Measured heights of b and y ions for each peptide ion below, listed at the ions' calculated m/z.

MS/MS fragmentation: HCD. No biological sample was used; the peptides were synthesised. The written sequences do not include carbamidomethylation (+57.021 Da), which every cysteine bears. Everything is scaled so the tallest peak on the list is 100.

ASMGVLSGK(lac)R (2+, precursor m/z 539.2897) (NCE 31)
159.08 29 b2
175.12 72 y1
290.12 3 b3
316.69 7 y5 2+
347.14 20 b4
366.22 3 y6 2+
375.24 1 y2
432.26 23 y3
460.26 1 y8 2+
519.29 100 y4
632.37 99 y5
646.32 7 b7
731.44 22 y6
788.46 71 y7
919.50 9 y8
1006.53 4 y9

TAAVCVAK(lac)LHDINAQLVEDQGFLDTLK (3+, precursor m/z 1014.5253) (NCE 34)
147.11 16 y1
173.09 78 b2
244.13 100 b3
260.20 10 y2
343.20 20 b4
361.24 24 y3
476.27 20 y4
589.36 21 y5
736.42 8 y6
793.45 21 y7
921.50 20 y8
1003.52 3 b18 2+
1028.52 5 y18 2+
1036.53 30 y9
1165.57 52 y10
1220.64 4 y21 2+
1264.64 41 y11
1377.73 21 y12
1448.23 4 b26 2+
1505.78 6 y13
1576.82 5 y14
1690.86 6 y15
1918.98 3 y17

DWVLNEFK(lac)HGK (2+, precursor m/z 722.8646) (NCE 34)
147.11 2 y1
204.13 7 y2
302.11 100 b2
341.19 34 y3
401.18 20 b3
409.21 1 y6 2+
466.24 6 y7 2+
514.27 4 b4
522.78 5 y8 2+
541.31 13 y4
572.31 2 y9 2+
665.35 1 y10 2+
688.38 14 y5
757.35 2 b6
817.42 11 y6
931.46 36 y7
1044.55 51 y8
1143.62 19 y9

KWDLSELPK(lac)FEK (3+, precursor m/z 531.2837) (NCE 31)
147.11 22 y1
158.09 5 b2 2+
276.16 5 y2
315.18 6 b2
360.70 58 y5 2+
380.19 1 b6 2+
417.24 8 y6 2+
423.22 16 y3
430.21 11 b3
543.29 9 b4
585.31 2 b9 2+
623.34 12 y4
630.32 3 b5
720.39 100 y5
732.37 2 y11 2+
759.37 47 b6
833.48 10 y6
872.45 7 b7
962.52 1 y7

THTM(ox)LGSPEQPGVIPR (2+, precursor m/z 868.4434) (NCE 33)
175.12 28 y1
239.11 100 b2
272.17 32 y2
340.16 33 b3
385.26 11 y3
487.20 12 b4
638.40 33 y6
766.46 15 y7
992.55 74 y9
1079.58 23 y10
1136.61 83 y11
1249.69 40 y12
1396.73 15 y13
1497.77 29 y14

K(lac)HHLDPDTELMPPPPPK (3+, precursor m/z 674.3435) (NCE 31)
147.11 62 y1
171.11 28 y3 2+
244.17 38 y2
316.69 55 y6 2+
338.18 18 b2
341.22 43 y3
382.21 18 y7 2+
438.27 59 y4
458.22 30 b7 2+
475.24 14 b3
508.74 16 b8 2+
535.32 55 y5
573.26 99 b9 2+
588.33 8 b4
611.31 12 y11 2+
629.81 15 b10 2+
632.38 100 y6
703.35 40 b5
763.42 7 y7
876.50 5 y8
889.43 5 b15 2+
915.43 12 b7
1005.54 12 y9
1016.48 10 b8
1145.52 14 b9
1258.61 11 b10
1318.67 7 y12
1389.65 2 b11

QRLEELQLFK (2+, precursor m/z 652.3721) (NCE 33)
147.11 85 y1
285.17 14 b2
294.18 67 y2
385.21 20 b6 2+
407.27 19 y3
449.24 18 b7 2+
527.29 15 b4
535.32 7 y4
648.41 9 y5
656.34 53 b5
769.42 43 b6
897.48 100 b7
1010.56 64 b8
1157.63 28 b9